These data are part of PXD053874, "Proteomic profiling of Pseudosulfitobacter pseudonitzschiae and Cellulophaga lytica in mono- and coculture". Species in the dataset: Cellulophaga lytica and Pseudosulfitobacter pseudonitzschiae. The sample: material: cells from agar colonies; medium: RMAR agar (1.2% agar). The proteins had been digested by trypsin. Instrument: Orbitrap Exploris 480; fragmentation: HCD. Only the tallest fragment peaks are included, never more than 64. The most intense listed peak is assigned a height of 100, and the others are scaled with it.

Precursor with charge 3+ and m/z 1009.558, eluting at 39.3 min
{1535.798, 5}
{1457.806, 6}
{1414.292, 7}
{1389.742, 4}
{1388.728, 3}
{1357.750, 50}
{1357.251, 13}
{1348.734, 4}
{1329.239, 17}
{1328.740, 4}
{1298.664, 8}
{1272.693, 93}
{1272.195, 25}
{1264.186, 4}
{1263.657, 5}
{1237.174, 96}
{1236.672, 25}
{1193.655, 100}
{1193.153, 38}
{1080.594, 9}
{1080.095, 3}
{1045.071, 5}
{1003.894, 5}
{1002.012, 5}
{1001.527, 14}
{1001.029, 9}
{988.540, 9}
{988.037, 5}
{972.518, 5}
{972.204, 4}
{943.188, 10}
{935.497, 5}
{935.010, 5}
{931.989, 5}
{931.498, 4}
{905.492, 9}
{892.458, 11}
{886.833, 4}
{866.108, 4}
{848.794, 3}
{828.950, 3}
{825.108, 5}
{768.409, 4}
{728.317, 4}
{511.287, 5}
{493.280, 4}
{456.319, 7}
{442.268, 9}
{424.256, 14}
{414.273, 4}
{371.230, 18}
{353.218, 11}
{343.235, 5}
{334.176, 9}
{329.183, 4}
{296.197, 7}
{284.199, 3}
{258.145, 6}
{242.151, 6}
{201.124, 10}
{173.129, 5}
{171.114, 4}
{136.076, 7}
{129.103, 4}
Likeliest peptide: ISIGLASPEAILAESRGEVLKPETINYR - fairly high, 90%
Mods: none
Chemical formula: C134H224N36O43
Share of listed intensity explained: 43%
Bond coverage: 10 of 27
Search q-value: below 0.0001
Source protein: DNA-directed RNA polymerase subunit beta' (rpoC, F0RA29)
Residues: 16-43
Species: Cellulophaga lytica
Measured neutral mass: 3025.652 Da
Residues the ladder does not order: I1-S2, P8-E9, A10-I11, A13-K21, P22-R28
Fragment ions:
{1535.798, 5} [?]
{1457.806, 6} [?]
{1414.292, 7} [?]
{1389.742, 4} [?]
{1388.728, 3} [?]
{1357.750, 50} [?]
{1357.251, 13} [y(25)^2+]
{1348.734, 4} [y(25)-NH3^2+]
{1329.239, 17} [?]
{1328.740, 4} [y(24)^2+]
{1298.664, 8} [?]
{1272.693, 93} [?]
{1272.195, 25} [y(23)^2+]
{1264.186, 4} [?]
{1263.657, 5} [y(23)-NH3^2+]
{1237.174, 96} [?]
{1236.672, 25} [y(22)^2+]
{1193.655, 100} [y(21)^2+ M+1]
{1193.153, 38} [y(21)^2+]
{1080.594, 9} [y(19)^2+ M+1]
{1080.095, 3} [y(19)^2+]
{1045.071, 5} [?]
{1003.894, 5} [parent-NH3^3+]
{1002.012, 5} [?]
{1001.527, 14} [?]
{1001.029, 9} [?]
{988.540, 9} [y(17)^2+ M+1]
{988.037, 5} [y(17)^2+]
{972.518, 5} [?]
{972.204, 4} [?]
{943.188, 10} [?]
{935.497, 5} [?]
{935.010, 5} [?]
{931.989, 5} [?]
{931.498, 4} [y(16)^2+]
{905.492, 9} [?]
{892.458, 11} [y(7)]
{886.833, 4} [?]
{866.108, 4} [?]
{848.794, 3} [?]
{828.950, 3} [?]
{825.108, 5} [?]
{768.409, 4} [?]
{728.317, 4} [?]
{511.287, 5} [?]
{493.280, 4} [?]
{456.319, 7} [?]
{442.268, 9} [?]
{424.256, 14} [?]
{414.273, 4} [?]
{371.230, 18} [b(4)]
{353.218, 11} [b(4)-H2O]
{343.235, 5} [a(4)]
{334.176, 9} [?]
{329.183, 4} [int(TIN)]
{296.197, 7} [b(3)-H2O]
{284.199, 3} [int(IGL)]
{258.145, 6} [int(SIG)]
{242.151, 6} [int(GLA)]
{201.124, 10} [b(2)]
{173.129, 5} [a(2)]
{171.114, 4} [?]
{136.076, 7} [Y immonium]
{129.103, 4} [?]